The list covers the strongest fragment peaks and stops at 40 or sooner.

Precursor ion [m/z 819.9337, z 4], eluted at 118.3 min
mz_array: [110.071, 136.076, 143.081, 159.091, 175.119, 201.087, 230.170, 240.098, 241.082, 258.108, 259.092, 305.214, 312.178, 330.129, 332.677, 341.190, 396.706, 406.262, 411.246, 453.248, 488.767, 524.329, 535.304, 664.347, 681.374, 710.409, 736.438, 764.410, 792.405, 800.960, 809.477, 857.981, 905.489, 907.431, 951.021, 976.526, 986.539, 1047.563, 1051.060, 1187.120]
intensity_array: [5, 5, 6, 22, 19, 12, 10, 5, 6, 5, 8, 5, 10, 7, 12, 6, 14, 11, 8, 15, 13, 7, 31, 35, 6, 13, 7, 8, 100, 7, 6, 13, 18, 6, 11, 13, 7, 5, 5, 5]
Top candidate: (+304.21)-TEEQIAAEEAWNETEK(+304.21)VWLVHR, confident
Elemental formula: C134[13C]14H228N34[15N]4O45
Precursor error: -0.5 ppm
Matched intensity: 82%
Bonds covered: 19 of 21
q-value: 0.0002
Stretches of unproven order: T14-K16
Peak annotations: 792.41 b4, 664.35 b3, 535.30 b2, 159.09 imm. W, 175.12 y1, 905.49 b5, 857.98 y11 2+, 976.53 b6, 710.41 y5, 201.09 internal-AE, 406.26 b1, 951.02 y12 2+, 312.18 y2, 259.09 internal-EE, 764.41 a4, 411.25 y3, 524.33 y4, 736.44 y9 2+, 330.13 internal-AEE, 986.54 y13 2+, 800.96 y10 2+, 241.08 internal-EE-H2O, 143.08 internal-AA, 809.48 y6, 1047.56 b7, 305.21 intact tag, 110.07 imm. H, 240.10 internal-EQ-H2O, 258.11 internal-EQ, 1051.06 y14 2+

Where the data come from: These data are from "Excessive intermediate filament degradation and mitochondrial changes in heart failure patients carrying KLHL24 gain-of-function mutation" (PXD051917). Species sampled: Homo sapiens. The protease used was trypsin. For these measurements the instrument was Orbitrap Exploris 480 and fragmentation was done by HCD.